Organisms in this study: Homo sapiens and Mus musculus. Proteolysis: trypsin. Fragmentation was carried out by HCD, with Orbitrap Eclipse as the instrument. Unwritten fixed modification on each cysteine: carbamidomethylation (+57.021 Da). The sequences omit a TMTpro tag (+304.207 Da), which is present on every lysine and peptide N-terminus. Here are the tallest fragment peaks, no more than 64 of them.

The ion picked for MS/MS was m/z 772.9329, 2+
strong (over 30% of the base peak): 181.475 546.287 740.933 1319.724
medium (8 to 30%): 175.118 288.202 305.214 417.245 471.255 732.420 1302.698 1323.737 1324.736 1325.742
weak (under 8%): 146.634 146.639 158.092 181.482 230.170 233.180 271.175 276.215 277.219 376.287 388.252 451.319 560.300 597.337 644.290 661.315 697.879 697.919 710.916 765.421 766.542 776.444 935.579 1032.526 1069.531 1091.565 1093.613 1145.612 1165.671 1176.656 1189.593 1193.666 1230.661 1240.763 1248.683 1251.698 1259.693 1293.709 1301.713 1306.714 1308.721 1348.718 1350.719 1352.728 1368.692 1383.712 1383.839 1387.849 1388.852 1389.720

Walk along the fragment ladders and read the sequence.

Neutral mass 1543.851 Da (precursor m/z 772.9329, 2+).

y ions read from the C-terminal end; the starting point is water plus a proton (19.018):
y1 175.118: +156.100 = R
y2 288.202: +113.084 = L/I
y3 417.245: +129.043 = E
y4 546.287: +129.042 = E
y5 661.315: +115.028 = D
y6 1093.613: +432.298 = K(+304.21)
What is left from the last y ion to MH+: 451.25 = M(+15.99) with the terminal +304.21

Sequence matched: M[+15.9949]KDEELR (theoretical mass 1543.853 Da). These steps cannot tell L from I.

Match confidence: 99%
Fragment annotation: 158.092 -> y1-NH3, 175.118 -> y1, 271.175 -> y2-NH3, 288.202 -> y2, 305.214 -> cleaved tag, 417.245 -> y3, 546.287 -> y4, 644.290 -> y5-NH3, 661.315 -> y5, 740.933 -> p-CH4SO^2, 935.579 -> b3-CH4SO, 1093.613 -> y6, 1193.666 -> b5-CH4SO, 1352.728 -> b6-H2O